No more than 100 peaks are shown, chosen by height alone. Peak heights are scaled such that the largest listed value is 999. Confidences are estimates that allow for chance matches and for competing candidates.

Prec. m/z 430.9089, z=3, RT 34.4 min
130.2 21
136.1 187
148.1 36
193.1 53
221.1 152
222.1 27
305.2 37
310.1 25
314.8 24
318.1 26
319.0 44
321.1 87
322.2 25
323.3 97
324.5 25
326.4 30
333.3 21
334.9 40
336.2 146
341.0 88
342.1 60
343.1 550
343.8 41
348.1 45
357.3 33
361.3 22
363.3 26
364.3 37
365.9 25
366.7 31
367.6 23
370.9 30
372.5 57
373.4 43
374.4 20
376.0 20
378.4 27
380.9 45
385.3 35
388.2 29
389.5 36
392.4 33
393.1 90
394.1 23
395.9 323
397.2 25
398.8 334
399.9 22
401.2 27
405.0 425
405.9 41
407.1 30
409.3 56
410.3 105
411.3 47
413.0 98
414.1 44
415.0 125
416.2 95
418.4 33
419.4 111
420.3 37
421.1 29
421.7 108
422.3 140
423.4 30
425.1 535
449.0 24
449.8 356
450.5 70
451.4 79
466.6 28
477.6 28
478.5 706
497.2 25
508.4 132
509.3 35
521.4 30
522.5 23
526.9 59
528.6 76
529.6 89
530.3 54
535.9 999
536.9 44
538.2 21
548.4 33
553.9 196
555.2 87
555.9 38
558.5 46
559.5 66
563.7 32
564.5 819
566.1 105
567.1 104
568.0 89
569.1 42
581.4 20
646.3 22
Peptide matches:
1) YGDGPRPPK(+304.21) | confident
Chemical formula: C52[13C]7H92N14[15N]2O16 | Calculated mass: 1289.7053 Da | Mass error: -0.3 ppm | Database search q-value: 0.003 | Source protein: ATP-dependent RNA helicase A (DHX9, Q08211) | Protein positions: 1155-1163 | Precursor neutral mass: 1289.705 Da
Peaks accounted for: imm(Y) (136.1); b2 (221.1); b3 (336.2); b4 (393.1); b4 M+1 (394.1); parent-H2O+++ (425.1); y5++ (449.8); y1 (451.4); y6++ (478.5); y7++ (535.9); y2 (548.4); y8++ (564.5); b6 (646.3)

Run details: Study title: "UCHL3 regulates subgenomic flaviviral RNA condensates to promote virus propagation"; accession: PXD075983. Organism of origin: Homo sapiens. Conditions of this sample: strain: HEK293; material: streptavidin pulldown of cell lysate; extract: biotinylated proteins (BASU proximity labelling, streptavidin enrichment); mixed conditions: ZIKV sfRNA-BoxB or control RNA motif, Zika virus or mock infection. Digestion: trypsin. Spectra from Q Exactive HF, fragmentation method CID. Fragment m/z values are accurate only to about 0.5.